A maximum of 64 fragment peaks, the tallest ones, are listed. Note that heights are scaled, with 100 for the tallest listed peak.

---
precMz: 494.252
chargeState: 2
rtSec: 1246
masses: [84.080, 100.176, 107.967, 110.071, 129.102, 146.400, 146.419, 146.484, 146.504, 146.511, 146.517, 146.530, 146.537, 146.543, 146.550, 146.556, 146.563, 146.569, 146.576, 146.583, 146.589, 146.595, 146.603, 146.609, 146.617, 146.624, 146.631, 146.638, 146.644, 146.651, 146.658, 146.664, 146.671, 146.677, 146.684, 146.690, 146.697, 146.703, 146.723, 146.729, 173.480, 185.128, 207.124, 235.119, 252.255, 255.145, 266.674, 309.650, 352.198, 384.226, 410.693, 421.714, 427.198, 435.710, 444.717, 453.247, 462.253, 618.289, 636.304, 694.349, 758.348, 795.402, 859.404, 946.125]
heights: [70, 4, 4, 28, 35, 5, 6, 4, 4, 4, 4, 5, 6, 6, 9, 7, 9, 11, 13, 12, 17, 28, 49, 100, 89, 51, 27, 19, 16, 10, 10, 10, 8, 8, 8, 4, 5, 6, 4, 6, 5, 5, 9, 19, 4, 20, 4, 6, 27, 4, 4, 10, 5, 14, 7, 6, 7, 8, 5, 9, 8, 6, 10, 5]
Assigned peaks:
255.145 → y2 +HV
352.198 → y3 +P
453.247 → y4 +T
758.348 → y7 +AM(+15.99)S
859.404 → y8 +T
636.304 → b6
435.710 → b8++ +PH
694.349 → y7-CH4SO
795.402 → y8-CH4SO
384.226 → b4-CH4SO
618.289 → b6-H2O
309.650 → b6-H2O++
427.198 → b8-NH3++
462.253 → prec-CH4SO++
84.080 → immonium K-NH3
110.071 → immonium H
Candidate peptides:
1. KTAM(+15.99)STPHV (0.90)
Modifications: oxidation on M4
Intensity explained: 25%
Backbone bonds with an ion: 6 of 8
Neutral mass: 986.489 Da
Order taken from the database: A3-S5

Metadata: Sample organism: Homo sapiens. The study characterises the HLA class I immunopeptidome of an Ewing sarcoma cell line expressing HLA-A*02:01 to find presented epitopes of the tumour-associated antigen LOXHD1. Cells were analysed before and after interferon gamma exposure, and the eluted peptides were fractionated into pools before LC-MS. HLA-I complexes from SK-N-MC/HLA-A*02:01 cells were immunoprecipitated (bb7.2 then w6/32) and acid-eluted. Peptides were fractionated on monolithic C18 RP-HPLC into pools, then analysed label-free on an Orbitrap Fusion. Experimental condition: run type: fraction series; strain: SK-N-MC expressing HLA-A*02:01; material: cells; health: Ewing sarcoma; treatment: interferon gamma; dose: 100 IU/mL; time: 24 h; extract: HLA class I peptides (bb7.2 immunoprecipitation); fraction: 2. No enzymatic digestion preceded the measurement of these peptides. Instrument: Orbitrap Fusion, HCD.